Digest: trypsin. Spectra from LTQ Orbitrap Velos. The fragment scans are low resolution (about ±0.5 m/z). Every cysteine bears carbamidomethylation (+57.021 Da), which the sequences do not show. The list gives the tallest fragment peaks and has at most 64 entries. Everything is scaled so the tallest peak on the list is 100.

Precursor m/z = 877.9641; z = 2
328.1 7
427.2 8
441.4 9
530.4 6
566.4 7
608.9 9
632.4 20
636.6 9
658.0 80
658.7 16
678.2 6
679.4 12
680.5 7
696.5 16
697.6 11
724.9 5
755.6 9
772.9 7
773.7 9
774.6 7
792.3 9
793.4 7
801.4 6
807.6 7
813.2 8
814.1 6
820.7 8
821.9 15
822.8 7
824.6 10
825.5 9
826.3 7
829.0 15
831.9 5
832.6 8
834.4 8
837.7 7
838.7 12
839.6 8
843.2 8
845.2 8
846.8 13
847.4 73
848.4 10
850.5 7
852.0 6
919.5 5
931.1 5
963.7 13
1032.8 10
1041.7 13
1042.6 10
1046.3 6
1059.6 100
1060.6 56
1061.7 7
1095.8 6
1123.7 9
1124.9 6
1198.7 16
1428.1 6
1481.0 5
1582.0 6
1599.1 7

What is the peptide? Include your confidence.
LPTEVRPGLCPATSTR
Confidence in the match: 0.99

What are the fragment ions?
441.4 = b4+ | 530.4 = y10++ | 632.4 = y6+ | 658.0 = y12++ | 679.4 = b6-NH3+ | 680.5 = b6-NH3+ 13C | 696.5 = b6+ | 832.6 = b8-H2O+ | 850.5 = b8+ | 963.7 = b9+ | 1041.7 = y10-H2O+ | 1059.6 = y10+ | 1060.6 = y10+ 13C | 1095.8 = a10+ | 1123.7 = b10+ | 1124.9 = b10+ 13C | 1198.7 = y11-NH3+